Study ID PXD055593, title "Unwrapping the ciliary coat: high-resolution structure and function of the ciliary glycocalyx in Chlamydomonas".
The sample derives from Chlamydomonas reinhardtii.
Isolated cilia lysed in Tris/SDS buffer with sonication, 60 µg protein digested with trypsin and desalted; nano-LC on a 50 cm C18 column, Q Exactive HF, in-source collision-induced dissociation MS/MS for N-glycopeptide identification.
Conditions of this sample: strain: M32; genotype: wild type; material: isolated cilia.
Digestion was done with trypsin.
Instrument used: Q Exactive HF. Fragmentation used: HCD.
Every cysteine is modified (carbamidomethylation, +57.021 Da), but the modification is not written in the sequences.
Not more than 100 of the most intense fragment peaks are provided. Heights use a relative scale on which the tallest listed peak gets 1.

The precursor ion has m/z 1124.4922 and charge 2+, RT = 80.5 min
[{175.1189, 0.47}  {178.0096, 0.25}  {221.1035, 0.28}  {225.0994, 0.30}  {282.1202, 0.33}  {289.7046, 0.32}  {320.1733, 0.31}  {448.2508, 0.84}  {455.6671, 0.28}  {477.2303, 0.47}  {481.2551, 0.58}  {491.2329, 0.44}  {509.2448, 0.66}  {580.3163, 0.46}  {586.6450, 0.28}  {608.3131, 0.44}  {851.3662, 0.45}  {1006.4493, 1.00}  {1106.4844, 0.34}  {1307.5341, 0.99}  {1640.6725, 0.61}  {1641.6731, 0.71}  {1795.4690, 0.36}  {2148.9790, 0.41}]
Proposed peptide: GAVGSHVFADGEDGEEQDVSSR
Estimated probability: 0.90
Formula: C91H138N28O39; Precursor mass error: +1.0 ppm; Intensity explained: 68%; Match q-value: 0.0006; Precursor neutral mass: 2246.970 Da; Order not fixed by the main ion series: G1-H6, F8-D10, G11-D13, G14-D18, V19-S21
Peak assignments:
1006.45: y9
1307.53: y12
448.25: y4
1641.67: y15 13C
509.24: b6
1640.67: y15
481.26: a6
175.12: y1
580.32: a7
608.31: b7
491.23: b6-H2O
282.12: int. GSH
225.10: int. SH